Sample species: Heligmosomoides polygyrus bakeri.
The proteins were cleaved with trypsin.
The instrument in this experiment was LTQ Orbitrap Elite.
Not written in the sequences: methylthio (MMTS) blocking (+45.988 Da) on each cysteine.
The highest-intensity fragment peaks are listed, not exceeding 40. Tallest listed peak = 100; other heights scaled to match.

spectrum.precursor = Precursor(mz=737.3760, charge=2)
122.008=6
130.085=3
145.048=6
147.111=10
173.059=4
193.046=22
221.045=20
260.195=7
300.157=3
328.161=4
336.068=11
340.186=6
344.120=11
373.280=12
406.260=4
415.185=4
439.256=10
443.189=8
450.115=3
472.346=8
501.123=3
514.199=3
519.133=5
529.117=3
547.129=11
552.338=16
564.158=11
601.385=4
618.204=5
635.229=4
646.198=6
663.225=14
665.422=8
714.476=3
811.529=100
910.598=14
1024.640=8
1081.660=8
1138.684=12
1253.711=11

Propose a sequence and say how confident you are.
- CADGGNVPLEVLIK: 0.99

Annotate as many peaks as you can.
a1: 122.008
y1-NH3: 130.085
y1: 147.111
a2: 193.046
b2: 221.045
y2: 260.195
internal-GGNV: 328.161
b3: 336.068
internal-PLE: 340.186
internal-DGGN: 344.120
y3: 373.280
y7²⁺: 406.260
internal-VPLE: 439.256
b5: 450.115
y4: 472.346
b6-NH3: 547.129
internal-PLEVL: 552.338
b6: 564.158
y5: 601.385
a7: 635.229
b7-NH3: 646.198
b7: 663.225
internal-PLEVLI: 665.422
y6: 714.476
y7: 811.529
y8: 910.598
y9: 1024.640
y10: 1081.660
y11: 1138.684
y12: 1253.711

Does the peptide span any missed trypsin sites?
None.

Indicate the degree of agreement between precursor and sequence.
The calculated value is m/z 737.3756, and the resulting error is +0.5 ppm.